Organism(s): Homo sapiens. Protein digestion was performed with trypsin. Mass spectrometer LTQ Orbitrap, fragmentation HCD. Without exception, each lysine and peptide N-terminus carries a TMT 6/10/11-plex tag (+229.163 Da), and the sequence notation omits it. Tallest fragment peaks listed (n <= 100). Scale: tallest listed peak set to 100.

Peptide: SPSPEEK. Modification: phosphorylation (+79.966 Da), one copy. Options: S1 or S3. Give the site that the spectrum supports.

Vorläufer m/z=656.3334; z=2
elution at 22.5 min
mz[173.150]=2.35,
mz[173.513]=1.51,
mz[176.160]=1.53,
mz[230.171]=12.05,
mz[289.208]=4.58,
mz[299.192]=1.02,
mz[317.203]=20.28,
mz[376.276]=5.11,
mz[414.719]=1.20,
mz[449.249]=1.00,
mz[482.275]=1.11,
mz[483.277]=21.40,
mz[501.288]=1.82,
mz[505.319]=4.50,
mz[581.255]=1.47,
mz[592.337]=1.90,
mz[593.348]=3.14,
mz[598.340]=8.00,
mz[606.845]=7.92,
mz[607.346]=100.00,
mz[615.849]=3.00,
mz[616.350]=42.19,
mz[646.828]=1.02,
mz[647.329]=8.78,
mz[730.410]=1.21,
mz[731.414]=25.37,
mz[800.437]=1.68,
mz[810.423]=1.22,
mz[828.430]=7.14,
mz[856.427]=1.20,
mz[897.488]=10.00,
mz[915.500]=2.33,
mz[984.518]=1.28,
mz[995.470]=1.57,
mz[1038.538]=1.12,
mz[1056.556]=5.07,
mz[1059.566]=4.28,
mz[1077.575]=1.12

With the modification at S3, the peptide reads SPS[Phospho]PEEK. For b1 at 317.203 and y6 at 995.470, S3 gives a match and placement on S1 gives none.

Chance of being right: 98%
Ions assigned: 607.35: precursor-H3PO4^2; 616.35: y3-H2O; 731.41: y4; 483.28: b3-H3PO4; 317.20: b1; 230.17: tag ion; 897.49: y6-H3PO4; 647.33: precursor-H2O^2; 376.28: y1; 289.21: a1; 505.32: y2; 800.44: y5-H3PO4; 995.47: y6; 581.26: b3; 449.25: y6-H3PO4^2